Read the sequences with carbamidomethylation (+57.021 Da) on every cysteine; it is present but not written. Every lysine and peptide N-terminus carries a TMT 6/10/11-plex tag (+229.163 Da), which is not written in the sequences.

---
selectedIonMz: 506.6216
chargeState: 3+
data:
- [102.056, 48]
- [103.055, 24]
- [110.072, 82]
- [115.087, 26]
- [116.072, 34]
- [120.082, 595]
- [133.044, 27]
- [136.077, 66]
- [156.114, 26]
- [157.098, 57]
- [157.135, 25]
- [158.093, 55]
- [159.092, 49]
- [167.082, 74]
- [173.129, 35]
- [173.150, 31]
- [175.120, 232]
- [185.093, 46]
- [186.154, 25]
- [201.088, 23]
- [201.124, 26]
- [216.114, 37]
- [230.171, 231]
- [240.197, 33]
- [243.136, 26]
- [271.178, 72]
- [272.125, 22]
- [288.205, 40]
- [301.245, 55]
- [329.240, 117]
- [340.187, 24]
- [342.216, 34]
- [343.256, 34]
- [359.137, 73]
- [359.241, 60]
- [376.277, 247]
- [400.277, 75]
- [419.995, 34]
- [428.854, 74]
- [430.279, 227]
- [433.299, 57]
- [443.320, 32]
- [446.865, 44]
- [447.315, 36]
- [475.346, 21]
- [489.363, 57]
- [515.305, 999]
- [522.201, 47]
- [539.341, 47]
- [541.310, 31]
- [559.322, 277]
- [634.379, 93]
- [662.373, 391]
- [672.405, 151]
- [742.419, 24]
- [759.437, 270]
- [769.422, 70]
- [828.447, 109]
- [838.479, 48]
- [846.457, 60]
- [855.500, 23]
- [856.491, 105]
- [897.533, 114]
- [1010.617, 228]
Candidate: VADFPSLEAALR (0.99)
PTMs: only the fixed ones
Share of listed intensity explained: 73%
Bond coverage: 10 of 11
Taxon: Cupriavidus necator
Residues the ladder does not order: P5-S6
Ions assigned: 515.31 [b3] | 120.08 [imm. F] | 662.37 [b4] | 559.32 [y5] | 759.44 [prec²⁺] | 175.12 [y1] | 230.17 [cleaved tag] | 430.28 [y4] | 672.41 [y6] | 329.24 [b1] | 828.45 [b6-H2O] | 856.49 [y8] | 634.38 [a4] | 400.28 [b2] | 167.08 [internal PS-H2O] | 271.18 [y2-NH3] | 359.24 [y3] | 846.46 [b6] | 157.10 [internal PS-CO] | 158.09 [y1-NH3] | 301.25 [a1] | 838.48 [y8-H2O] | 102.06 [imm. E] | 185.09 [internal PS] | 288.21 [y2] | 173.13 [internal SL-CO] | 342.22 [y3-NH3] | 541.31 [y5-H2O] | 243.14 [internal LE] | 201.12 [internal SL] | 201.09 [internal EA] | 272.13 [internal EAA]

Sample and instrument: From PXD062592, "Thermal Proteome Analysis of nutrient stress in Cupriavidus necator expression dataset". Species sampled: Cupriavidus necator H16. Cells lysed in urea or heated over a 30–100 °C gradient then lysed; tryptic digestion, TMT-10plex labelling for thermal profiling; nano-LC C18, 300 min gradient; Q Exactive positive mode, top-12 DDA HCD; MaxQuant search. Recorded for this sample: strain: H16; material: cells. The protein sample was treated with trypsin for digestion. Tandem mass spectra were obtained on Q Exactive. Peaks come from MaxQuant's processed lists, in which most multiply charged fragments are given as 1+.